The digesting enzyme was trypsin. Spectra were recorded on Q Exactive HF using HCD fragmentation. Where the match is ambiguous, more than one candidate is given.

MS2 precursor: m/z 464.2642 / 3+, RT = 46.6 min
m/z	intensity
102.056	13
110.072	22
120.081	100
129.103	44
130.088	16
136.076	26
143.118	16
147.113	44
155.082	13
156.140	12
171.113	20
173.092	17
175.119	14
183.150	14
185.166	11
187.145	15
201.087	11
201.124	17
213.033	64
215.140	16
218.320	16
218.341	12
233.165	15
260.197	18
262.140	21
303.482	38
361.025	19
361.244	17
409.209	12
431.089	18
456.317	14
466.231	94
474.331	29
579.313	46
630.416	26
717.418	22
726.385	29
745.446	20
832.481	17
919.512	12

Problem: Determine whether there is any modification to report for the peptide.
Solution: Negative.

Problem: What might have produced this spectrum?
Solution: {"VASTLSSDGVLTIK": "99%"}

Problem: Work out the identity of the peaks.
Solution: y1 147.113; y2 260.197; y3 361.244; y4 474.331; y6 630.416; y7 745.446; y8 832.481; y9 919.512; b2 171.113; y1-H2O 129.103; y1-NH3 130.088; y4-H2O 456.317; a2 143.118
Likely interfering peptide: EAFLGFDK, 2+, precursor 463.73. Ions: b2 201.087; y2 262.140; y3 409.209; y4 466.231; y5 579.313; y6 726.385